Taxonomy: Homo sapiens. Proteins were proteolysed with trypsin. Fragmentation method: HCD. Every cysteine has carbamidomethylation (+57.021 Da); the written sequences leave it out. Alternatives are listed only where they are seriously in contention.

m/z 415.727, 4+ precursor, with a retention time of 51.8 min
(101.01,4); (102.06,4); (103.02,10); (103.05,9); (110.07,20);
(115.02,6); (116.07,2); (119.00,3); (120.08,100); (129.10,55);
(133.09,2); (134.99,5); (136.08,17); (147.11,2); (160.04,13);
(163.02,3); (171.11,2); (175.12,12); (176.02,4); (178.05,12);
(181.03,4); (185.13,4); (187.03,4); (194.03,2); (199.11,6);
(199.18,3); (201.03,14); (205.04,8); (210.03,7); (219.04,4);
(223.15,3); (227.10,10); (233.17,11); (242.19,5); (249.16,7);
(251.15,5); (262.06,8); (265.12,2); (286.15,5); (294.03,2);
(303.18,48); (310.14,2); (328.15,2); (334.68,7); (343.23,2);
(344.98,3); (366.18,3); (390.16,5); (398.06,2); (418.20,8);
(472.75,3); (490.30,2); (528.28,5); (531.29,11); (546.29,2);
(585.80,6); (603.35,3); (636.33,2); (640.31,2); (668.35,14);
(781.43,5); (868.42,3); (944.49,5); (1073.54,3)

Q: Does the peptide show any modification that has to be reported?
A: No, none to report.

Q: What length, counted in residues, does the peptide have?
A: It contains 13 residues.

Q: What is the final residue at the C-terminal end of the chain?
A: Arginine, symbol R.

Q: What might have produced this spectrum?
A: FIKTPEYLHIDQR
Reliability: 99%
Runners-up: n/a

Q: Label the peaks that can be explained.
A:
y1 175.12
y2 303.18
y3 418.20
y4 531.29
y5 668.35
y5 2+ 334.68
y6 781.43
y7 944.49
y7 2+ 472.75
y8 1073.54
y9 2+ 585.80
y10 2+ 636.33
b4 490.30
y2-NH3 286.15
a2 233.17
TP-CO internal 171.11
TP internal 199.11
LH-CO internal 223.15
PE internal 227.10
IK internal 242.19
LH internal 251.15
TPE-H2O internal 310.14
TPE internal 328.15
IKT internal 343.23
HID internal 366.18
PEY internal 390.16
PEYLH internal 640.31
immonium E 102.06
immonium H 110.07
immonium F 120.08
immonium Y 136.08

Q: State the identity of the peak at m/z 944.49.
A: m/z 944.49: y7, the last 7 residues (YLHIDQR), charge 1+.

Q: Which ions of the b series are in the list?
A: b4.

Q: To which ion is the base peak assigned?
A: Peak m/z 120.08 -> immonium F: the immonium ion of phenylalanine.

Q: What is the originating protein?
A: GTP-binding protein 1 (GTPBP1, O00178), residues 544 to 556.